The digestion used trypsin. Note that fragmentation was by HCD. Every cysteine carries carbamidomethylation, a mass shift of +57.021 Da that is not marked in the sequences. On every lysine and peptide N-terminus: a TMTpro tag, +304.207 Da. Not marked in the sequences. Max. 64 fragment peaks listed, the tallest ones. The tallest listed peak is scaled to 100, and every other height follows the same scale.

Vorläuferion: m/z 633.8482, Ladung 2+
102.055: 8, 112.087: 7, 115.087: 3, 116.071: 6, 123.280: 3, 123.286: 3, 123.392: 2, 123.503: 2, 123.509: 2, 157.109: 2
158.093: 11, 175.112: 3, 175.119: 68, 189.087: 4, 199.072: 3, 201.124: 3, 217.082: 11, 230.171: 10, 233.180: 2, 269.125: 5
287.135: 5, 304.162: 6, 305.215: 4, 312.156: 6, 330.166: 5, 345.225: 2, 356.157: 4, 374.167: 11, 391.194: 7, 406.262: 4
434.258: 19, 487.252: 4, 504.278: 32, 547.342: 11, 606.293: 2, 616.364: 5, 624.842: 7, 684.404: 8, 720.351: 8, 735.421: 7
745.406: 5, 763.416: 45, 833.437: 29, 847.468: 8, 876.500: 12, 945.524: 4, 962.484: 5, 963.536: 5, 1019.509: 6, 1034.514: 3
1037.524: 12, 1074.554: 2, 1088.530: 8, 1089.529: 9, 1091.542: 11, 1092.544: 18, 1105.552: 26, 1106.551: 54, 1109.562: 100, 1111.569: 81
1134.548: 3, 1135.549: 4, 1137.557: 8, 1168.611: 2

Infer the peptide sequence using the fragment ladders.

Converting the precursor at m/z 633.8482 (2+) to neutral mass gives 1265.682 Da.

For the y series, read from the C-terminus and start from water plus a proton (19.018):
y1 175.119: +156.101 = R
y2 304.162: +129.043 = E
y3 391.194: +87.032 = S
y4 504.278: +113.084 = L/I
y6 720.351: +216.073 = perhaps D + T, or E + S (order unknown)
y7 833.437: +113.086 = L/I
From the final y ion to the full peptide (MH+): 433.25 = E with the terminal +304.21

Stepping through the b ions from the N-terminus, beginning from a proton (1.007):
b1 434.258: +433.251 = E with the terminal +304.21
b2 547.342: +113.084 = L/I
b4 763.416: +216.074 = perhaps D + T, or E + S (order unknown)
b5 876.500: +113.084 = L/I
b6 963.536: +87.036 = S
Whole peptide (MH+, less water) minus the last b ion: 285.14 = perhaps E + R, or V + W (order unknown)

Putting the steps together: EL(216.074 Da)LSER. This is not a full sequence. Mass does not tell L from I, so L stands for either.

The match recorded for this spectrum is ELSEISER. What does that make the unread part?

Gap 216.074 -> SE (216.075)
Total: 1265.679 Da calculated, 1265.682 Da from the precursor.

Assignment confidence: 0.99
Identified fragments: 175.119 -> y1; 763.416 -> b4; 504.278 -> y4; 833.437 -> y7; 434.258 -> b1; 876.500 -> b5; 158.093 -> y1-NH3; 374.167 -> y3-NH3; 547.342 -> b2; 720.351 -> y6; 102.055 -> imm(E); 391.194 -> y3; 624.842 -> p-H2O(2+); 112.087 -> imm(R-NH3); 735.421 -> a4; 312.156 -> int(LSE-H2O); 304.162 -> y2; 330.166 -> int(LSE); 963.536 -> b6; 287.135 -> y2-NH3; 745.406 -> b4-H2O; 616.364 -> b3-H2O; 406.262 -> a1; 945.524 -> b6-H2O; 305.215 -> cleaved tag; 487.252 -> y4-NH3; 157.109 -> y1-H2O